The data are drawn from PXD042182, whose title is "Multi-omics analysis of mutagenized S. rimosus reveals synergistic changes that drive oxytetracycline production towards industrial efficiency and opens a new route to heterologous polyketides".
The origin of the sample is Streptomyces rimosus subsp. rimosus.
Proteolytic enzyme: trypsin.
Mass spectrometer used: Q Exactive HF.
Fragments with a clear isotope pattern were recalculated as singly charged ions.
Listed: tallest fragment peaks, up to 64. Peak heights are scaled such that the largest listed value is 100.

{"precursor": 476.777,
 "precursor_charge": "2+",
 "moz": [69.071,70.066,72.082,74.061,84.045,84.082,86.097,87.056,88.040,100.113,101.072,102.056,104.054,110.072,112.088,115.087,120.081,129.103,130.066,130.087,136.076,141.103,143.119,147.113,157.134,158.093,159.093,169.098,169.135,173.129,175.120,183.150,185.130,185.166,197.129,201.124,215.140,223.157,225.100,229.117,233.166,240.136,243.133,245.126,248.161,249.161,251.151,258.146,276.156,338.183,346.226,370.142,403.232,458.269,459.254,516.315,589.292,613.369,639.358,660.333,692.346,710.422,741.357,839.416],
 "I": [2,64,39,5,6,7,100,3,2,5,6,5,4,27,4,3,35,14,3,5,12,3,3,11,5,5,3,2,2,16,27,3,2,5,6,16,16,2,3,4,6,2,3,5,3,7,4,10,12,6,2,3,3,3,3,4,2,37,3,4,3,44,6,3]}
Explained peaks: y1 +R (175.12); y3 +LD (403.23); y4 +L (516.32); y5 +P (613.37); y6 +P (710.42); b2 +EL (243.13); y1-NH3 (158.09); a1 (102.06); a2 (215.14); internal LD-CO (201.12); internal LD (229.12); imm P (70.07); imm E-H2O (84.05); imm L/I (86.10); imm D (88.04); imm R-NH3 (112.09)
Best match: ELPPLLDR, 95%
Modifications: none; Chemical formula: C43H73N11O13; Share of listed intensity explained: 51%; Cleavages seen: 5 of 7